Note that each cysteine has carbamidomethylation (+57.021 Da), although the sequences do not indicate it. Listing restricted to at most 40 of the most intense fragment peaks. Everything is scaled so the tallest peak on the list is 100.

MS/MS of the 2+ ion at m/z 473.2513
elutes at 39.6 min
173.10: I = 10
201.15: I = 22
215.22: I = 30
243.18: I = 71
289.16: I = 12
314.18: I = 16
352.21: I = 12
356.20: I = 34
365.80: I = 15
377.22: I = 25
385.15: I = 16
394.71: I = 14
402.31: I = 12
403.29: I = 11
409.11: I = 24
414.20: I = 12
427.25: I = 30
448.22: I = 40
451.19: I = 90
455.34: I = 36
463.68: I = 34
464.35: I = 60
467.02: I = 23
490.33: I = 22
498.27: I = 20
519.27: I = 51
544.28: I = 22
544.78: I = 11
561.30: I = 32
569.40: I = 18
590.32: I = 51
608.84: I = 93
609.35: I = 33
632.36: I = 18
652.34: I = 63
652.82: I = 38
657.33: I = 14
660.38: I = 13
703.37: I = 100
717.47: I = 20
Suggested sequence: LELAAASDR [99%]
Mods: none
Calculated monoisotopic mass: 944.4927 Da
Share of listed intensity explained: 43%
Bond coverage: 5 of 8
Ion assignments:
ion	m/z
y3	377.22
y4	448.22
y5	519.27
y6	590.32
y7	703.37
y7^2+	352.21
b2	243.18
b3	356.20
b4	427.25
b5	498.27
b6	569.40
a2	215.22
precursor-H2O^2+	464.35

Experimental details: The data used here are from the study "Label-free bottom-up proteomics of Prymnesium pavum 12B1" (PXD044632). Taxon: Prymnesium parvum. Experimental condition: strain: 12B1; material: lyophilized cell pellet; extract: tryptic peptides (urea/SDS lysate). Digestion of the proteins employed trypsin. Fragmentation: CID; instrument: Orbitrap Fusion. Expect fragment mass errors of up to 0.5 m/z.